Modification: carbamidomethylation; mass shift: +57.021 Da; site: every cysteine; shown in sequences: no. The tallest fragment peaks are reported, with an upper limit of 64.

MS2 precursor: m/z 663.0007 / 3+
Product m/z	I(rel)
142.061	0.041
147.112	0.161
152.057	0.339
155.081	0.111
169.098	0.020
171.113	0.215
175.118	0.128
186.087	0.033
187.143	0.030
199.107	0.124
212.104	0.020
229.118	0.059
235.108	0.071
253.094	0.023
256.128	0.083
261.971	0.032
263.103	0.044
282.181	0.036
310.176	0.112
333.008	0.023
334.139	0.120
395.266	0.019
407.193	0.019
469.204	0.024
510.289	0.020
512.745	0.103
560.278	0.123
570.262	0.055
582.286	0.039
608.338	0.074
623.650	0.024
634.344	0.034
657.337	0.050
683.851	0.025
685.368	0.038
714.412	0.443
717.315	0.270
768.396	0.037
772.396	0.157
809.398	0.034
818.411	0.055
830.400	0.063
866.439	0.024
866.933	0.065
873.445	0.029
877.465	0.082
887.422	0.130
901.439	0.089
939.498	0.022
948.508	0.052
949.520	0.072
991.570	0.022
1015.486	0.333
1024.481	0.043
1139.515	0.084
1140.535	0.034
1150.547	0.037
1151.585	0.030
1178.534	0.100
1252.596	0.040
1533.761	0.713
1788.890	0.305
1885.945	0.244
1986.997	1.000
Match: TPGPTPAIIDHDSTFYVR (confidence 99%)
Modified residues: none | Molecular formula: C90H135N23O28 | Explained intensity: 51% | Cleavages seen: 11 of 17 | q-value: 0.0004 | From protein: Dimethylglycine dehydrogenase, mitochondrial (CELE_Y37E3.17, A0A486WWC6) | Residues: 273-290 | Residues the ladder does not order: P4-T5, P6-I8, T14-V17
Marked peaks: 171.113 -> a2, 175.118 -> y1, 199.107 -> b2, 256.128 -> b3, 282.181 -> int(PAI), 395.266 -> int(PAII), 510.289 -> int(PAIID), 512.745 -> y8^2, 570.262 -> y9^2, 685.368 -> y5, 772.396 -> y6, 809.398 -> y14-17^2, 866.439 -> y15^2, 887.422 -> y7, 1024.481 -> y8, 1139.515 -> y9, 1252.596 -> y10, 1533.761 -> y13, 1788.890 -> y16, 1885.945 -> y17, 1986.997 -> p

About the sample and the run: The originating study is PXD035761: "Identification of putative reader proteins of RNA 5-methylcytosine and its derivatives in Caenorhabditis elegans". Source organism: Caenorhabditis elegans. Conditions of this sample: material: whole worm lysate, RNA bait pulldown; time: gravid adult; medium: NGM plates with E. coli HB101. Peptides were generated by digestion with trypsin. Data were collected on Q Exactive. Note that fragments of known charge are reported as if singly charged.